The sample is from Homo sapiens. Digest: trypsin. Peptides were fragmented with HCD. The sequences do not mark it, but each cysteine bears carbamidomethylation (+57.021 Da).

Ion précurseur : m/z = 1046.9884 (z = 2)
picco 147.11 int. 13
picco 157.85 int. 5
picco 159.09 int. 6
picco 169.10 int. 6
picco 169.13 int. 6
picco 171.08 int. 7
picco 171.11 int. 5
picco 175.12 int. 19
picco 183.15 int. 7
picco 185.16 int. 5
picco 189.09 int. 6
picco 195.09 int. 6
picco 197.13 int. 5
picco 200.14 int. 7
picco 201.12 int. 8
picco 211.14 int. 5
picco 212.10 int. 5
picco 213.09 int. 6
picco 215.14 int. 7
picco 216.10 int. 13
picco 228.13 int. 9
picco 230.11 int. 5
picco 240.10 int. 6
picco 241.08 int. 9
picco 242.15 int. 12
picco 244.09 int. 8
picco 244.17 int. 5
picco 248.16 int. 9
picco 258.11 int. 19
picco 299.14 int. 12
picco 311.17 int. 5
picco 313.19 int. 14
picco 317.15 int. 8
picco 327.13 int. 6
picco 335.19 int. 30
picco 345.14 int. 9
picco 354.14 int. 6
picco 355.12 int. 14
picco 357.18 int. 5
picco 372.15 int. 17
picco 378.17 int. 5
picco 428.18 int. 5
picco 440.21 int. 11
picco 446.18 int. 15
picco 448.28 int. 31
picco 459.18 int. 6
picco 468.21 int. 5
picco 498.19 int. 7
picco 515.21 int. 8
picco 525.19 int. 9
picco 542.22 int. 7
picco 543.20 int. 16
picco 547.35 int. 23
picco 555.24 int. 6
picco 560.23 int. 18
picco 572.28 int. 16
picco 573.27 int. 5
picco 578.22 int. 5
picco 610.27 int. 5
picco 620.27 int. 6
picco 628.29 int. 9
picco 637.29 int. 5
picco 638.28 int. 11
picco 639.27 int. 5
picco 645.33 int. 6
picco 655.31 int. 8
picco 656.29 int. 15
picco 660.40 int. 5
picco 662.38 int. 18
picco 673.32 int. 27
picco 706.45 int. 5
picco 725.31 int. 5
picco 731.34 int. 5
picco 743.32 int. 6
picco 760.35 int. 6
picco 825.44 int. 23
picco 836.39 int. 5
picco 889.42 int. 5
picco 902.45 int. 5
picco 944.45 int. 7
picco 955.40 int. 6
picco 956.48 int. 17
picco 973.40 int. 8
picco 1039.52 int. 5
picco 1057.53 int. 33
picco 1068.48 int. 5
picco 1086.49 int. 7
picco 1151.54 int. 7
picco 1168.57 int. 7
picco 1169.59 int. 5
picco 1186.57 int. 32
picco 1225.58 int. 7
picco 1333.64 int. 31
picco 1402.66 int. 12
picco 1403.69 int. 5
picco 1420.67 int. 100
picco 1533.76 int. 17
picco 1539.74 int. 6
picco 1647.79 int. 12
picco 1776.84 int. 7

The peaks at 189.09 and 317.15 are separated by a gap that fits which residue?
The two peaks differ by 128.06; this matches glutamine (Q), residue mass 128.06.

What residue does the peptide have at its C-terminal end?
Lysine (K)

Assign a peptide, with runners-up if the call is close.
TSQENISFETMYDVLSTK (prob. 0.99)

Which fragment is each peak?
147.11 y1 +K | 248.16 y2 +T | 335.19 y3 +S | 448.28 y4 +L | 547.35 y5 +V | 662.38 y6 +D | 825.44 y7 +Y | 956.48 y8 +M | 1057.53 y9 +T | 1186.57 y10 +E | 1333.64 y11 +F | 1420.67 y12 +S | 1533.76 y13 +I | 1647.79 y14 +N | 1776.84 y15 +E | 189.09 b2 +TS | 317.15 b3 +Q | 560.23 b5 +EN | 673.32 b6 +I | 760.35 b7 +S | 1039.52 y9-H2O | 1168.57 y10-H2O | 1402.66 y12-H2O | 944.45 y16-NH3^2 | 171.08 b2-H2O | 299.14 b3-H2O | 428.18 b4-H2O | 542.22 b5-H2O | 543.20 b5-NH3 | 655.31 b6-H2O | 656.29 b6-NH3 | 743.32 b7-NH3 | 889.42 b8-H2O | 200.14 int NI-CO | 201.12 int IS | 216.10 int SQ | 228.13 int NI | 230.11 int QE-CO | 240.10 int QE-H2O | 244.09 int EN | 258.11 int QE | 327.13 int SQE-H2O | 345.14 int SQE | 357.18 int ENI | 372.15 int QEN | 378.17 int FET

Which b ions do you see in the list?
b2, b3, b5, b6 and b7.

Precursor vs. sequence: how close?
Theory gives m/z 1046.9908; the error is then -2.3 ppm.